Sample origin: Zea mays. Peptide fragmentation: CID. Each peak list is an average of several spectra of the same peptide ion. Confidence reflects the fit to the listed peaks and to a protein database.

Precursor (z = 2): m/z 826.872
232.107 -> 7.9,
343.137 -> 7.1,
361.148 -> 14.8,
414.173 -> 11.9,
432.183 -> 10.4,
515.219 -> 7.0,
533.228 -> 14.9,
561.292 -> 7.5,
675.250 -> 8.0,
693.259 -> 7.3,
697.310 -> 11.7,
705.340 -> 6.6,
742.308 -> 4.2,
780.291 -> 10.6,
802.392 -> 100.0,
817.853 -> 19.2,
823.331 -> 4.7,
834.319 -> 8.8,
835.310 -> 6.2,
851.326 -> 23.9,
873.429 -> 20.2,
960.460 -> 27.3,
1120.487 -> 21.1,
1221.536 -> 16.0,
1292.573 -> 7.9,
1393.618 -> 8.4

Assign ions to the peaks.
561.292 is y5, 705.340 is y7, 802.392 is y8, 873.429 is y9, 960.460 is y10, 1120.487 is y11, 1221.536 is y12, 1292.573 is y13, 1393.618 is y14, 697.310 is y14^2, 361.148 is b3, 432.183 is b4, 533.228 is b5, 693.259 is b6, 780.291 is b7, 851.326 is b8, 343.137 is b3-H2O, 414.173 is b4-H2O, 515.219 is b5-H2O, 675.250 is b6-H2O, 232.107 is a2, 823.331 is a8, 817.853 is prec-H2O^2

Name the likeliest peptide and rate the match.
C[+57.0215]VTATC[+57.0215]SAPGSGDTLR, probability 99%

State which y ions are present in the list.
y5, y7, y8, y9, y10, y11, y12, y13 and y14.

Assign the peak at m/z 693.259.
Identity of m/z 693.259: b6 - the first 6 residues (CVTATC), charge 1+.